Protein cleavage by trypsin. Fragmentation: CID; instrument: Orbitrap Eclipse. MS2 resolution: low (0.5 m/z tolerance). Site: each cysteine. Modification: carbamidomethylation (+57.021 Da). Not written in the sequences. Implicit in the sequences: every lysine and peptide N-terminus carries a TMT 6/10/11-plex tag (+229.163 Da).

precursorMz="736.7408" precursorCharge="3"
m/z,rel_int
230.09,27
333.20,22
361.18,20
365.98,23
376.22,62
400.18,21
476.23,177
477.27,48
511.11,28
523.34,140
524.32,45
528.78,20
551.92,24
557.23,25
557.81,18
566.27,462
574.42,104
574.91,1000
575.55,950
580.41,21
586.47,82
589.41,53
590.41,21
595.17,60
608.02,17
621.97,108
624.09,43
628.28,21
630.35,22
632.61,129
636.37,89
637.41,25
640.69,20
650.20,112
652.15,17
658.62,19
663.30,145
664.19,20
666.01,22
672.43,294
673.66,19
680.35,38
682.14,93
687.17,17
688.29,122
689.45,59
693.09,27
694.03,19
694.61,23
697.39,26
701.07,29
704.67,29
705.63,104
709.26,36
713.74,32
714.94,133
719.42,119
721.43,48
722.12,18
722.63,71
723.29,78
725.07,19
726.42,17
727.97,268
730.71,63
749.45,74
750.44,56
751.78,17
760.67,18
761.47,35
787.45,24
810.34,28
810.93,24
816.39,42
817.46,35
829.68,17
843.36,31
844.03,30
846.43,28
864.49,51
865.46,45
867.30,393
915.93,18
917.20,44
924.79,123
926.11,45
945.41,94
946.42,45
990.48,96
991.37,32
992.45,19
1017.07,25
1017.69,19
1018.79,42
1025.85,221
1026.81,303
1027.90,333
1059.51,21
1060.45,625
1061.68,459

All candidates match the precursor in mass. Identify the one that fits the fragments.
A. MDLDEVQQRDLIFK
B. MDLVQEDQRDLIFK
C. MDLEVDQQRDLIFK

B, sequence MDLVQEDQRDLIFK. Count of matched b and y ions: 20 for A, 23 for B and 19 for C.

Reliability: confident
Fragment ions: a1 333.20, b1 361.18, y1 376.22, b2 476.23, b2+i 477.27, y2 523.34, y2+i 524.32, y7^2 574.91, b3 589.41, b3+i 590.41, y8^2 632.61, y3 636.37, y3+i 637.41, b4 688.29, b4+i 689.45, y4 749.45, b5 816.39, b12^2 843.36, y5-H2O 846.43, y5 864.49, y12^2 867.30, y13^2 924.79, b6 945.41, b6+i 946.42, b7 1060.45